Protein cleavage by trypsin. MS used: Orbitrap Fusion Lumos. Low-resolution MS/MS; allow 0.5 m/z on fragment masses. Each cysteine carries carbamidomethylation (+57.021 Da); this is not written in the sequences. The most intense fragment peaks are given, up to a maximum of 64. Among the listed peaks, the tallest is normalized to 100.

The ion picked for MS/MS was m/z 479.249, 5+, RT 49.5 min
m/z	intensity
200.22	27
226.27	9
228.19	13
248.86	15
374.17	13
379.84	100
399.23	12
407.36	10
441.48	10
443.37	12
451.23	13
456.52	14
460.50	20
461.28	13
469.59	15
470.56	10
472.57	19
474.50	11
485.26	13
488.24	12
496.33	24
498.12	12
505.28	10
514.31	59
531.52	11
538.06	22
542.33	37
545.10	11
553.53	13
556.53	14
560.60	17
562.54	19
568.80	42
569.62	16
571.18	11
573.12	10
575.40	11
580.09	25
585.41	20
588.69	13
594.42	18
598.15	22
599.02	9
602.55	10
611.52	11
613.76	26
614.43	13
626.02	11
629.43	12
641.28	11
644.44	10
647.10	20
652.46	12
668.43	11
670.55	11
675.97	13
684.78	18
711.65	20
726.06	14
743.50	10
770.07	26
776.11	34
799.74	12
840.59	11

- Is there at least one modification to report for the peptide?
  No, there is none to report.

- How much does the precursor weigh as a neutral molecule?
  Multiplying (m/z − 1.00728) by 5 gives a neutral mass of 2391.209 Da.

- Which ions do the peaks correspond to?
  399.23 = y3 +HSR | 496.33 = y4 +P | 568.80 = y10++ | 379.84 = y10+++ | 675.97 = y12++ +VD | 711.65 = y13++ +A | 776.11 = y14++ +E | 228.19 = b2 +NI | 200.22 = a2 or y3++

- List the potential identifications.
  1. NILNVCKEAVDLRDANAPHSR (99%)